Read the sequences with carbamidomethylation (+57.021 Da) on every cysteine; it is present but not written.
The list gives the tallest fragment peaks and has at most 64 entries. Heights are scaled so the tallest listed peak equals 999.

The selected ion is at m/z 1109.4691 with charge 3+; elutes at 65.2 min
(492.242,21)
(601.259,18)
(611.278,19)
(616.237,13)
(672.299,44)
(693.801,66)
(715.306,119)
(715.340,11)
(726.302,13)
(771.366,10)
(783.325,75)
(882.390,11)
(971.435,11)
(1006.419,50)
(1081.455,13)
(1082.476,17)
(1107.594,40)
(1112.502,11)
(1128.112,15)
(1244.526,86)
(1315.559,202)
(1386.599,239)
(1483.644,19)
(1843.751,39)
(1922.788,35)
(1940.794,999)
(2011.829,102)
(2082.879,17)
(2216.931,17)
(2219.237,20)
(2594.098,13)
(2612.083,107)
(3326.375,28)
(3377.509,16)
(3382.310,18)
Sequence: VPSCGDVPGPDYAAPPPAEEDCYVGDGTDYR (probable)
Modifications: only the fixed ones
Intensity explained: 88%
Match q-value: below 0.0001
Precursor neutral mass: 3325.385 Da
Order not shown by the fragments: V1-D6, P8-D11, P16-Y23, G27-R31
Peak annotations:
| m/z | ion |
|---|---|
| 492.242 | internal-PPPAE |
| 601.259 | internal-PGPDYA |
| 611.278 | y5 |
| 616.237 | b6 |
| 715.306 | b7 |
| 726.302 | y6 |
| 783.325 | y7 |
| 882.390 | y8 |
| 1006.419 | y18^2+ |
| 1081.455 | b11 |
| 1244.526 | b12 |
| 1315.559 | b13 |
| 1386.599 | b14 |
| 1483.644 | b15 |
| 1843.751 | y16 |
| 1922.788 | y17-H2O |
| 1940.794 | y17 |
| 2011.829 | y18 |
| 2082.879 | y19 |
| 2612.083 | y24 |
| 3326.375 | precursor |

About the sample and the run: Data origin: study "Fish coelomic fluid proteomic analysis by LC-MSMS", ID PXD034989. Proteins were proteolysed with trypsin. The spectra were recorded on timsTOF Pro.